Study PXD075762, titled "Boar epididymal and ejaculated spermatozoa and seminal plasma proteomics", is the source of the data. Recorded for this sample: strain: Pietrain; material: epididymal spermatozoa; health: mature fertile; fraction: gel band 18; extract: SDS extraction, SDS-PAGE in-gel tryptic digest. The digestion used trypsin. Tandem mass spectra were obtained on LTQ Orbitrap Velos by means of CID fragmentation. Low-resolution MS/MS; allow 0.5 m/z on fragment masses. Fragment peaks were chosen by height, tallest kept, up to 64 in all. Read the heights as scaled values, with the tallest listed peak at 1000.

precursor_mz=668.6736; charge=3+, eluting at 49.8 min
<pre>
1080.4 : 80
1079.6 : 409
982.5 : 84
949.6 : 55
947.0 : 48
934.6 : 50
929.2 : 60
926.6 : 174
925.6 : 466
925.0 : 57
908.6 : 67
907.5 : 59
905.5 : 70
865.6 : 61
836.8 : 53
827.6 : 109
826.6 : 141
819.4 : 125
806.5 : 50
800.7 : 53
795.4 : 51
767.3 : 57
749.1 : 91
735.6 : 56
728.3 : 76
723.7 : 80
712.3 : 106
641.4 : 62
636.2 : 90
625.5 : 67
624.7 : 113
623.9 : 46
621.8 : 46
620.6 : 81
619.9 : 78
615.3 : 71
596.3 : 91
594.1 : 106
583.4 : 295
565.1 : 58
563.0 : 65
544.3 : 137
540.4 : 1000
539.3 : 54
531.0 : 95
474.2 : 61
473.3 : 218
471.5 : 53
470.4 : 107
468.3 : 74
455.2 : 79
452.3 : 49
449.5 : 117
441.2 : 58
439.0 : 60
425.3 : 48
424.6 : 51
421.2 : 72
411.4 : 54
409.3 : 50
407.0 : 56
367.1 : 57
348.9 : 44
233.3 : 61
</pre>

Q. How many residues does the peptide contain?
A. Number of residues: 17.

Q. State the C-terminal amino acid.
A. It is lysine (K).

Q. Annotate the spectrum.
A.
m/z 473.3: y4
m/z 544.3: y5
m/z 819.4: y7
m/z 982.5: y8
m/z 1079.6: y9
m/z 540.4: y9^2
m/z 470.4: b4
m/z 583.4: b5
m/z 712.3: b6
m/z 826.6: b7
m/z 925.6: b8
m/z 865.6: b15^2
m/z 641.4: y6-H2O
m/z 474.2: y4 13C
m/z 926.6: b8 13C
m/z 1080.4: y9 13C

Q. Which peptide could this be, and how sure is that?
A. KDLLIENVPYC[Carbamidomethyl]DAPTQK
Match confidence: secure, 99%

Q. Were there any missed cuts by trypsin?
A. Cleavage did not occur after K1; the total is 1.

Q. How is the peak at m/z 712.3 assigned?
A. m/z 712.3: b6, the first 6 residues (KDLLIE), charge 1+.

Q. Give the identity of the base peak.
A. What appears at m/z 540.4 is y9^2, namely the last 9 residues (PYCDAPTQK), charge 2+.